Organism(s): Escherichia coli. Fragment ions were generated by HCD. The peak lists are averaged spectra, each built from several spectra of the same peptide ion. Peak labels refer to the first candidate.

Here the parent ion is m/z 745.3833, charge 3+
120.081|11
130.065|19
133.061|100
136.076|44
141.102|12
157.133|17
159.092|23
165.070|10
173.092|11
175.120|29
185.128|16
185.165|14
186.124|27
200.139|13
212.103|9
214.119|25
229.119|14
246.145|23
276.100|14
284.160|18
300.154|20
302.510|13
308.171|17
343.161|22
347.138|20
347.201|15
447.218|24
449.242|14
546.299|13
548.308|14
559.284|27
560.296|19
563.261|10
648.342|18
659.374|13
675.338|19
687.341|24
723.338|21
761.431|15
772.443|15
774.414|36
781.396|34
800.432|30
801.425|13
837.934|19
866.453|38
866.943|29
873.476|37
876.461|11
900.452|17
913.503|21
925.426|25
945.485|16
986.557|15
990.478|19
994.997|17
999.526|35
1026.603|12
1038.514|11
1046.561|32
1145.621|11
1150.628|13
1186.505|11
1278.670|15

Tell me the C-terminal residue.
It is asparagine (N).

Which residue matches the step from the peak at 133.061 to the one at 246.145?
It works out to 113.084, which fits leucine or isoleucine (L/I) (residue mass 113.084).

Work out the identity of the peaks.
133.061 y1 +N
246.145 y2 +L
801.425 y7
449.242 b4
548.308 b5 +V
900.452 b8 +QSH
999.526 b9 +V
781.396 b14^2
837.934 b15^2 +L
866.453 b16^2 +G
994.997 b18^2 +WA
229.119 y2-NH3
300.154 y3-NH3
284.160 b3-H2O
563.261 PEHAQ internal
120.081 Imm-F
159.092 Imm-W
866.943 b16^2+i

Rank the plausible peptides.
STIFVQSHVPEHAQLGWALN
ID confidence: 99%
Alternatives: -

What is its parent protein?
Tryptophan--tRNA ligase (trpS, P00954), residues 77 to 96.

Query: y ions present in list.
y1, y2 and y7.